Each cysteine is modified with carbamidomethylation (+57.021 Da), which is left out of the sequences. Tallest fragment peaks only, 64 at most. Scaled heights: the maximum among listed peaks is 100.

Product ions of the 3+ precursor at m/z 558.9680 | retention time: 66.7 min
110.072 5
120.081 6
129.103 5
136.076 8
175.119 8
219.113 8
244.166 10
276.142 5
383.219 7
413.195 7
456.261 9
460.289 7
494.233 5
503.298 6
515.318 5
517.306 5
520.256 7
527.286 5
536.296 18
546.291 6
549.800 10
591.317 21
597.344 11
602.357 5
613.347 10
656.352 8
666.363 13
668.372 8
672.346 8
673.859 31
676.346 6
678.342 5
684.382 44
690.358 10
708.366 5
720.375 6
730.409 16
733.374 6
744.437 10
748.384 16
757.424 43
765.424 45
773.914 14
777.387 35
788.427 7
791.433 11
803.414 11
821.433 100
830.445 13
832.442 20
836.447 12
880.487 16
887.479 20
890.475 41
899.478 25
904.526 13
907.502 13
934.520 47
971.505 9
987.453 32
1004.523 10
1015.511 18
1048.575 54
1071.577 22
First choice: GASLFQHLHSHLATR
Estimated confidence: 99%
Modifications: none
Calculated mass: 1673.8750 Da
Mass error: +4.3 ppm
Cleavages seen: 10 of 14
Order not shown by the fragments: G1-A2, F5-Q6, L12-T14
Fragment ions:
| m/z | ion |
|---|---|
| 175.119 | y1+ |
| 460.289 | y4+ |
| 597.344 | y5+ |
| 684.382 | y6+ |
| 821.433 | y7+ |
| 934.520 | y8+ |
| 1071.577 | y9+ |
| 536.296 | y9++ |
| 673.859 | y11++ |
| 730.409 | y12++ |
| 773.914 | y13++ |
| 666.363 | y6-H2O+ |
| 803.414 | y7-H2O+ |
| 527.286 | y9-H2O++ |
| 591.317 | y10-H2O++ |
| 836.447 | b8-H2O+ |
| 413.195 | int(FQH) |
| 110.072 | Imm-H |
| 120.081 | Imm-F |

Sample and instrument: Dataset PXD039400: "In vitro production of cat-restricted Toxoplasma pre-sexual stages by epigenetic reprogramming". The study's record names Homo sapiens and Toxoplasma gondii RH. Sample details: strain: RH AP2XII-1 mAID / AP2XI-2 mAID; material: infected human foreskin fibroblast cells; genotype: AP2XII-1 and AP2XI-2 conditional double knockdown (auxin-inducible degron); treatment: indole-3-acetic acid (AP2 depletion); time: 48 h; medium: DMEM with 10% fetal bovine serum. The enzyme used for digestion was trypsin. Analysis was carried out on Q Exactive HF.